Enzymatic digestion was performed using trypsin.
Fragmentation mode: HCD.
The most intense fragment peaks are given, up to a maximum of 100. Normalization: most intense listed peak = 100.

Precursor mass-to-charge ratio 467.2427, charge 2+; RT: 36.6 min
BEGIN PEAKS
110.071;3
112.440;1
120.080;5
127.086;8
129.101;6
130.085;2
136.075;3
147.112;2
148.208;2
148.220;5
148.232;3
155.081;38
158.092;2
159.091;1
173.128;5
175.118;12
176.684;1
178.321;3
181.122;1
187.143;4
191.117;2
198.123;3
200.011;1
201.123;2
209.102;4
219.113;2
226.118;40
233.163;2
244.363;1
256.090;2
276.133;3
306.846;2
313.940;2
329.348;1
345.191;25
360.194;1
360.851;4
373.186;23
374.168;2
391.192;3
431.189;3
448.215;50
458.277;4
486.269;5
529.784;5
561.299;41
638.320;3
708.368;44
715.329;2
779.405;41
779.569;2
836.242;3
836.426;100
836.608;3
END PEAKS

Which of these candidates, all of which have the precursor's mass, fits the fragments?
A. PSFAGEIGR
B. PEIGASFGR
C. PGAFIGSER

PGAFIGSER, listed as C. Ion types: b and y; matched: 2 for A, 2 for B and 11 for C.

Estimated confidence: very strong
Interpreted peaks: 175.118 = y1+; 391.192 = y3+; 448.215 = y4+; 561.299 = y5+; 708.368 = y6+; 779.405 = y7+; 836.426 = y8+; 155.081 = b2+; 226.118 = b3+; 373.186 = b4+; 486.269 = b5+; 158.092 = y1-NH3+; 374.168 = y3-NH3+; 431.189 = y4-NH3+; 127.086 = a2+; 198.123 = a3+; 345.191 = a4+; 458.277 = a5+; 191.117 = AF-CO internal; 219.113 = AF internal; 276.133 = GAF internal; 120.080 = immonium F